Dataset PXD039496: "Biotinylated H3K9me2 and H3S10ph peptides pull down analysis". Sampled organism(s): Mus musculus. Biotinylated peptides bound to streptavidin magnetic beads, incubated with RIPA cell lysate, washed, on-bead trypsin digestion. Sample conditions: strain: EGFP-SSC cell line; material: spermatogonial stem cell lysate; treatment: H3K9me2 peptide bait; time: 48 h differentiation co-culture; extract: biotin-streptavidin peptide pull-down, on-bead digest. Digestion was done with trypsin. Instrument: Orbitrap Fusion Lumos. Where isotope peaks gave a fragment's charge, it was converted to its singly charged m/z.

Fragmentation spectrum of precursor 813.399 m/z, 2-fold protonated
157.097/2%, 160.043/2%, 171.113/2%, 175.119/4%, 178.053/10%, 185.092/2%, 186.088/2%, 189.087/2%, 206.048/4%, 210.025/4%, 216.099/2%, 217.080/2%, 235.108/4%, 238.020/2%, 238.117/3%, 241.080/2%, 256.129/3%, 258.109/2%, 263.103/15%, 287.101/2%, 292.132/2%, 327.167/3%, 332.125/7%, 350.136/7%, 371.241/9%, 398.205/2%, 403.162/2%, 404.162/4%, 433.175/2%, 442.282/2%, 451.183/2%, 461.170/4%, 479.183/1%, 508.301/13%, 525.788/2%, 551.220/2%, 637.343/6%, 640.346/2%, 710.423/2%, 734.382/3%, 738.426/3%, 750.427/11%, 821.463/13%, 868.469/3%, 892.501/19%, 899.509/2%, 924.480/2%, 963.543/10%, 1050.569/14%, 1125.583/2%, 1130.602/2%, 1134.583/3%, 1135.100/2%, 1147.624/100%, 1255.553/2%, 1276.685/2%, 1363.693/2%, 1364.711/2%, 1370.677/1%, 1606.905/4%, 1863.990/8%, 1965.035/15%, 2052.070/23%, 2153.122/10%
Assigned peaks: {"157.10": "internal-PS-CO", "175.12": "y1", "185.09": "internal-PS", "189.09": "internal-SE-CO", "217.08": "internal-SE", "235.11": "a2", "238.12": "internal-PSA-H2O", "256.13": "internal-PSA", "263.10": "b2", "327.17": "internal-PSAA", "332.13": "b3-H2O", "350.14": "b3", "371.24": "y3", "398.21": "internal-PSAAA", "451.18": "a4", "461.17": "b4-H2O", "479.18": "b4", "508.30": "y4", "525.79": "y10++", "637.34": "y5", "750.43": "y6", "821.46": "y7", "892.50": "y8", "963.54": "y9", "1050.57": "y10", "1130.60": "y11-NH3", "1147.62": "y11", "1255.55": "b12", "1363.69": "y13"}
Rank 1: FDSEPSAAALEHPVR
How sure: 0.99
Mods: none; Formula: C71H108N20O24; Monoisotopic mass: 1624.7845 Da; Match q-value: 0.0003; Measured neutral mass: 1624.783 Da